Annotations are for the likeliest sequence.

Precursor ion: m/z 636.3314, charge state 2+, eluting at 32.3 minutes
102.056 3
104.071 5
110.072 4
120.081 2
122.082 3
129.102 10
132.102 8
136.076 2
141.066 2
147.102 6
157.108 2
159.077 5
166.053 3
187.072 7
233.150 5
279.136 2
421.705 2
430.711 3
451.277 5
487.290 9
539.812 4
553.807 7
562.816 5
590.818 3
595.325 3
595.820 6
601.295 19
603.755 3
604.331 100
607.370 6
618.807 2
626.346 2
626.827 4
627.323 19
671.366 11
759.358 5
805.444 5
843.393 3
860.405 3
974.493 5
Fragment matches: p-CH4SO++ at 604.331 | p-H2O++ at 627.323 | b5 at 601.295 | y5 at 671.366 | b9++ at 553.807 | y5-CH4SO at 607.370 | imm H at 110.072 | y1 at 166.053 | imm E at 102.056
ID: REISDHVLRM(+15.99)
Confidence: low
Next best: none in contention
Neutral mass: 1270.648 Da

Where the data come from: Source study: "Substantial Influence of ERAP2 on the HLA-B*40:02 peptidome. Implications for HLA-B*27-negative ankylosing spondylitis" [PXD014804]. Origin (species): Homo sapiens. Protease: none. Data were collected with HCD fragmentation on Q Exactive.